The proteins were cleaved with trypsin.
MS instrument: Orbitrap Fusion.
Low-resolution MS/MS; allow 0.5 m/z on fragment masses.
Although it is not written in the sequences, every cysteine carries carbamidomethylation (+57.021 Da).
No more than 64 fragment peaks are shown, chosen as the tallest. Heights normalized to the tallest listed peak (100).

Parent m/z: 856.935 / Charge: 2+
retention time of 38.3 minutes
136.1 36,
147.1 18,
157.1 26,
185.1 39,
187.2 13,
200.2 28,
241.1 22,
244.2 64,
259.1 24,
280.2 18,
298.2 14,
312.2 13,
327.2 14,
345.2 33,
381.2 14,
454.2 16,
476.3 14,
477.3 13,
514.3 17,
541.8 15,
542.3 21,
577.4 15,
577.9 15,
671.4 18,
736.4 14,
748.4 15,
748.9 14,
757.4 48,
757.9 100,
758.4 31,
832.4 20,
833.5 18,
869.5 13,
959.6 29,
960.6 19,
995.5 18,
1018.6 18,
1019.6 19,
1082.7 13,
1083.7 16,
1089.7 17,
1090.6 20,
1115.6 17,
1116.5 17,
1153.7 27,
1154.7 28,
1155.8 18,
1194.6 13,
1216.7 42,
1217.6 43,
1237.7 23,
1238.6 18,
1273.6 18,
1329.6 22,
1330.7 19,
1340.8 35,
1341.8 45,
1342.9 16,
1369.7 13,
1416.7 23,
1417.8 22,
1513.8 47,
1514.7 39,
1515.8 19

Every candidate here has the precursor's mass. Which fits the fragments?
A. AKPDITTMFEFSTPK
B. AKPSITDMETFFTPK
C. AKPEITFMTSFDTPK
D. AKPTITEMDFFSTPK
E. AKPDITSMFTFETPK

Candidate B, AKPSITDMETFFTPK.

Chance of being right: 99%
Explained peaks: y2 244.2, y13++ 757.4, y13 1513.8, y10 1216.7, y13 iso1 1514.7, y3 345.2, b2 200.2, y12 1416.7, y12 iso1 1417.8, y11 1329.6, y11 iso1 1330.7, b3-NH3 280.2, y1 147.1, y9 1115.6, y3-H2O 327.2, y7 869.5